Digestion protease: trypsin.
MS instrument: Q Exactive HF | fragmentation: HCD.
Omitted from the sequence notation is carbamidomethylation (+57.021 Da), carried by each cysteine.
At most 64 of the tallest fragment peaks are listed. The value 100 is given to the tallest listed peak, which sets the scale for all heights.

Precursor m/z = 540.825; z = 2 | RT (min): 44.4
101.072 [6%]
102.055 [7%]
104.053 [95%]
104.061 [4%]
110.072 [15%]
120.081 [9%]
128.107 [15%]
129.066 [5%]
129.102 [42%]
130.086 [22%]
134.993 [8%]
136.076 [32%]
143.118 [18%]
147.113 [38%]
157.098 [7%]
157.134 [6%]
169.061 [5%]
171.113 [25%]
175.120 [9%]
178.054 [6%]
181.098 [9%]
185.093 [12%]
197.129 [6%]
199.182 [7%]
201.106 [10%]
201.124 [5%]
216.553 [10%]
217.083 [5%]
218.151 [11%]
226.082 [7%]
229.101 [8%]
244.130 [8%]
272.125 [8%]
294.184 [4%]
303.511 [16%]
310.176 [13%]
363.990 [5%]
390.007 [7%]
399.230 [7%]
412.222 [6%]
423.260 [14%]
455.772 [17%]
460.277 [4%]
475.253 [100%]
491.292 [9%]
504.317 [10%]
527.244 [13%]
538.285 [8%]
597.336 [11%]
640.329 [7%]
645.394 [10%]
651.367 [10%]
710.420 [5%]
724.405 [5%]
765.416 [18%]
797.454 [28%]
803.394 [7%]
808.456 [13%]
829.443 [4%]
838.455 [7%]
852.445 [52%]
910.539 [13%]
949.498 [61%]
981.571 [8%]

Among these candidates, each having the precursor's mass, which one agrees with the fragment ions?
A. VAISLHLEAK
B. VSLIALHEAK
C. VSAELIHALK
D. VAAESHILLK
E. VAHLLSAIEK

VAISLHLEAK, option A.

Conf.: secure
Fragment annotation: 147.11 (y1 +K) | 218.15 (y2 +A) | 460.28 (y4 +LE) | 597.34 (y5 +H) | 710.42 (y6 +L) | 797.45 (y7 +S) | 399.23 (y7++) | 910.54 (y8 +I) | 455.77 (y8++) | 981.57 (y9 +A) | 491.29 (y9++) | 171.11 (b2 +VA) | 129.10 (y1-H2O) | 130.09 (y1-NH3) | 201.12 (y2-NH3) | 143.12 (a2) | 102.06 (immonium E) | 110.07 (immonium H)